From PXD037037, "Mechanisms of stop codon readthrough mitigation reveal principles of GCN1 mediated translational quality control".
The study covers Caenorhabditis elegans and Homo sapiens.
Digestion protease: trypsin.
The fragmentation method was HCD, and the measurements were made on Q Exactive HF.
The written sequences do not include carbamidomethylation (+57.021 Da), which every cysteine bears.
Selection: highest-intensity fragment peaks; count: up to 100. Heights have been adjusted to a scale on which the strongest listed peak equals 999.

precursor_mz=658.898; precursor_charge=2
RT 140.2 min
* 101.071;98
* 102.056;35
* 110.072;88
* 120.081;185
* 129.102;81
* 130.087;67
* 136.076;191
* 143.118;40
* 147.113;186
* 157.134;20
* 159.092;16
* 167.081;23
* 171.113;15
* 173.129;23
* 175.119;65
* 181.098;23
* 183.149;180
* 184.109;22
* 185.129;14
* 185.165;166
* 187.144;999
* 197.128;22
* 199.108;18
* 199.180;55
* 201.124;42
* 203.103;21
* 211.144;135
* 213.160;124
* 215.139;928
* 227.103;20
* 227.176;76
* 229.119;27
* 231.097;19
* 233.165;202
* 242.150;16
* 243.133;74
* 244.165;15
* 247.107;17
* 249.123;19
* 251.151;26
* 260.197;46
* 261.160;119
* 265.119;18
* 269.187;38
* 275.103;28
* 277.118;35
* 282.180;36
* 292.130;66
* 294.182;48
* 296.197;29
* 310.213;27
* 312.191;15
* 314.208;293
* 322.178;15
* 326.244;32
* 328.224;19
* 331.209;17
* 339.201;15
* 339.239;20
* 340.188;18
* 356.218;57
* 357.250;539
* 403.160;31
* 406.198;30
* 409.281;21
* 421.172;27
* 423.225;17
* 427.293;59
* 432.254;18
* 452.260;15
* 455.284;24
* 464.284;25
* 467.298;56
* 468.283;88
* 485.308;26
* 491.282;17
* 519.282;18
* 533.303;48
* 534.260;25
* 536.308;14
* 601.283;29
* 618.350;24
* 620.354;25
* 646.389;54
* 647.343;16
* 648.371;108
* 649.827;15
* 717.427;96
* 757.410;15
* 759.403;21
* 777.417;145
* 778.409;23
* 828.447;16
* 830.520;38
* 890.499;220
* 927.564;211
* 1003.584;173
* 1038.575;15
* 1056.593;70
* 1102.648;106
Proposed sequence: TLVLLEYQPIK [0.99]
Molecular formula: C63H105N13O17
Calculated monoisotopic mass: 1315.7751 Da
Cleavages seen: 9 of 10
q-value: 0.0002
Protein: Geranylgeranyl transferase type-2 subunit alpha (CELE_M57.2, Q9TYY0)
Residues: 398-408
Species: Caenorhabditis elegans
Observed mass: 1315.781 Da
Peak labels:
187.144	a2
215.139	b2
357.250	y3
314.208	b3
890.499	y7
136.076	imm. Y
147.113	y1
183.149	int(PI-CO)
1003.584	y8
185.165	int(LV-CO)
777.417	y6
211.144	int(PI)
213.160	int(LV)
648.371	y5
1102.648	y9
101.071	imm. Q
468.283	y4-NH3
129.102	y1-H2O
227.176	int(LL)
243.133	int(LE)
130.087	y1-NH3
292.130	int(YQ)
427.293	b4
356.218	int(LLE)
467.298	y4-H2O
199.180	int(LL-CO)
260.197	y2
102.056	imm. E
326.244	int(LVL)
403.160	int(EYQ-H2O)
406.198	int(LEY)
296.197	b3-H2O
421.172	int(EYQ)
485.308	y4
534.260	int(LEYQ)
455.284	int(VLLE)
197.128	b2-H2O
759.403	y6-H2O
409.281	b4-H2O
339.239	y3-H2O
519.282	int(LLEY)
339.201	int(QPI)